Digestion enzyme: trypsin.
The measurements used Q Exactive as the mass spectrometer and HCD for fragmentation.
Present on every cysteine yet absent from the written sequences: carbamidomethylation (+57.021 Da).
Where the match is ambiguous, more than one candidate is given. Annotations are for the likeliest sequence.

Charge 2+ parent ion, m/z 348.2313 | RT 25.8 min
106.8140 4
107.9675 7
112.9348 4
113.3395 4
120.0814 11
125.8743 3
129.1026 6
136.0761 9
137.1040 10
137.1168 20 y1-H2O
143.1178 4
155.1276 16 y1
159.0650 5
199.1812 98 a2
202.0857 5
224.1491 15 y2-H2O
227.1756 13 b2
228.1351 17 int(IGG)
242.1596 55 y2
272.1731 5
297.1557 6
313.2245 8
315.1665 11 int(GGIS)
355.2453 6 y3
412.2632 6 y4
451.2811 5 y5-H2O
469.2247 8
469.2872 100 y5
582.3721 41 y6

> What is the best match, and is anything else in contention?
LIGGISK(+8) - very likely

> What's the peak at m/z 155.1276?
Identity of m/z 155.1276: y1 - the last residue (K), charge 1+.

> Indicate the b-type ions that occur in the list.
b2.

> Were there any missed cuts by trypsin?
The peptide contains none.